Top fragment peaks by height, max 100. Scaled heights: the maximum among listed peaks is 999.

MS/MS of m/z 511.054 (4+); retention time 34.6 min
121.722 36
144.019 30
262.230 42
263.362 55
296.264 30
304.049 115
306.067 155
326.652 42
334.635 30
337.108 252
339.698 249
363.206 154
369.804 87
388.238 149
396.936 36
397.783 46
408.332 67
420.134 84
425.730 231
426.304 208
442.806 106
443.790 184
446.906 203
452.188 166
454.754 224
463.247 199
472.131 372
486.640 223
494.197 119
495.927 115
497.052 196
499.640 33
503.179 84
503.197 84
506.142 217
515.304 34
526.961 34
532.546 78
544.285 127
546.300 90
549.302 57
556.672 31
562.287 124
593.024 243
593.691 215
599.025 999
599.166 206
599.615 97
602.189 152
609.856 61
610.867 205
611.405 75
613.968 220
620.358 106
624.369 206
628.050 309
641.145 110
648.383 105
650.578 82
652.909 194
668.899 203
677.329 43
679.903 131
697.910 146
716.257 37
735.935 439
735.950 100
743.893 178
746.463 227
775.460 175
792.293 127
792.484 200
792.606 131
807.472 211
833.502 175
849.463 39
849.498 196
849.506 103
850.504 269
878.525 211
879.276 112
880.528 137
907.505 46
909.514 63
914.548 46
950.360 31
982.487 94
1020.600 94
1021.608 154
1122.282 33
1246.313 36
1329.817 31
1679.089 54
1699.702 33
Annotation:
ion	m/z
y5	463.247
y8	775.460
y8^2	388.238
y15^2	735.935
y16^2	792.484
y17^2	849.506
y18^3	599.025
b13^2	697.910
b10-H2O	1021.608
Sequence: FVPNILARAGNLKAITAGSK
P(correct): 90%
Alternatives: n/a
Modified residues: none
Elemental formula: C92H157N27O25
Monoisotopic mass: 2040.1844 Da
Matched intensity: 20%
Source protein: Endonuclease G, mitochondrial (Endog, O08600)
Protein positions: 275-294
Observed mass: 2040.187 Da
Order not shown by the fragments: F1-V2, L6-L12, A14-I15, T16-K20

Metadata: The sample derives from Mus musculus. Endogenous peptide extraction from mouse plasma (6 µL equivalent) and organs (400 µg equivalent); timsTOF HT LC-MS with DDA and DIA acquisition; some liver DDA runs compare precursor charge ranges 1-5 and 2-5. Sample details: material: liver; extract: endogenous peptide extract. No protease digestion was performed before the peptides were measured. The data come from timsTOF HT.